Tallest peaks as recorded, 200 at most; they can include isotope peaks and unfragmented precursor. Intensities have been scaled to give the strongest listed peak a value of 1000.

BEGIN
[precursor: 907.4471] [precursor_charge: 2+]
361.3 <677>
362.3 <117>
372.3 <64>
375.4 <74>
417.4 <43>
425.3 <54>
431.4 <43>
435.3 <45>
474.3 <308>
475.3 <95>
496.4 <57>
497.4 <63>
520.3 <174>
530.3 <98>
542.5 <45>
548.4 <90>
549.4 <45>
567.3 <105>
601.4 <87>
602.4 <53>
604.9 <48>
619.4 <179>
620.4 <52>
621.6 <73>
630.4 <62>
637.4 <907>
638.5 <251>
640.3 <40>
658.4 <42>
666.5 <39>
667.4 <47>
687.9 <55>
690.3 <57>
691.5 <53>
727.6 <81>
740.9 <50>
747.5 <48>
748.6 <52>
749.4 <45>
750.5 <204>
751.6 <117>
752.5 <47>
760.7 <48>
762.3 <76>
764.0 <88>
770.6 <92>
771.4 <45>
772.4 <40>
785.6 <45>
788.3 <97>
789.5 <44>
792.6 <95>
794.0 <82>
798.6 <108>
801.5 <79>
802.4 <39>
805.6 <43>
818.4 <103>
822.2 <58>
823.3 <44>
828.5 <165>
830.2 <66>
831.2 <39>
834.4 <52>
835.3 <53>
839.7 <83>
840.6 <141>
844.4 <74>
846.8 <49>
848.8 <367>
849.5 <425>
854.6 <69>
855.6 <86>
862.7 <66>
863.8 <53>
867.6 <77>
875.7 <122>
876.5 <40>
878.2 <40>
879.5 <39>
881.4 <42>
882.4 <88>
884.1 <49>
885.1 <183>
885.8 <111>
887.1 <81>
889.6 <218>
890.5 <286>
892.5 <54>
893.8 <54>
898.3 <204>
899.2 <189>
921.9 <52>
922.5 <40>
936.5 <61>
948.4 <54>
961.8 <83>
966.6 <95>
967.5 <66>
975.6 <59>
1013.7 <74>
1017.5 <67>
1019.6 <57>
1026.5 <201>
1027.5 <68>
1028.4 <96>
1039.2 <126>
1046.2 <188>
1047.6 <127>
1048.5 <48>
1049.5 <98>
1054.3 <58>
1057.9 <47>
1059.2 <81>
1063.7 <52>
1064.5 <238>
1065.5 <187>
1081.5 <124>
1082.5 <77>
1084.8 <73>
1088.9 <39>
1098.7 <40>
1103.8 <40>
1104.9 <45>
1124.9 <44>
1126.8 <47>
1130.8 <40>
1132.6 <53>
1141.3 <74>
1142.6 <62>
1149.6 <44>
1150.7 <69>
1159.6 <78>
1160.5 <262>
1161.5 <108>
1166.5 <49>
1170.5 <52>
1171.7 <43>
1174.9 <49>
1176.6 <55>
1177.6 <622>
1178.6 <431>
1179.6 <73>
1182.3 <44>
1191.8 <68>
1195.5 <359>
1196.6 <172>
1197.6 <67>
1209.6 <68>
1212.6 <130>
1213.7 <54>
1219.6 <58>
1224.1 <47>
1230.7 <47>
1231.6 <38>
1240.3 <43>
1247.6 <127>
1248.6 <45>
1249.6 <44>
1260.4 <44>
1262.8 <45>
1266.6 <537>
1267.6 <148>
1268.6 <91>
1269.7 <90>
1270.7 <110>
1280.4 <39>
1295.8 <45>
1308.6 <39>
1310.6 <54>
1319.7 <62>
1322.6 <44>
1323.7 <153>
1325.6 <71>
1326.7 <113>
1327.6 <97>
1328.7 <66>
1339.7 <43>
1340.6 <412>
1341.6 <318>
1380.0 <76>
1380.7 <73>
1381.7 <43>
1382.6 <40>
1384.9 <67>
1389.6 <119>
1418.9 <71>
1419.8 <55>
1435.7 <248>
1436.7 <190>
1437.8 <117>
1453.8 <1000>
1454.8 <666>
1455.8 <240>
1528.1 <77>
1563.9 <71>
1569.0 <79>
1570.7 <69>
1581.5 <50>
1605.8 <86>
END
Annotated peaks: 361.3 y3 +KDV, 474.3 y4 +I, 637.4 y5 +Y, 750.5 y6 +I, 966.6 y8 +SE, 1081.5 y9 +D, 1195.5 y10 +N, 1266.6 y11 +A, 764.0 y13++ +FL, 828.5 y14++ +E, 548.4 b5, 1064.5 b10, 1177.6 b11 +I, 1340.6 b12 +Y, 1453.8 b13 +I, 530.3 b5-H2O, 601.4 b6-H2O, 1159.6 b11-H2O, 1160.5 b11-NH3, 1323.7 b12-NH3, 1435.7 b13-H2O, 520.3 a5, 619.4 b6 or y5-H2O, 898.3 prec-H2O++, 362.3 y3 iso1, 475.3 y4 iso1, 638.5 y5 iso1, 751.6 y6 iso1, 967.5 y8 iso1, 1065.5 b10 iso1, 1082.5 y9 iso1, 1161.5 b11-NH3 iso1, 1178.6 b11 iso1, 1196.6 y10 iso1, 1267.6 y11 iso1, 1341.6 b12 iso1, 1454.8 b13 iso1
First choice: SAEFLANDSEIYIKDV
Probability correct: 99%
Calculated monoisotopic mass: 1812.8782 Da

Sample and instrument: Species listed for the study: Bathymodiolus thermophilus and Bathymodiolus azoricus. The protease here was trypsin. MS2 resolution: low (0.5 m/z tolerance).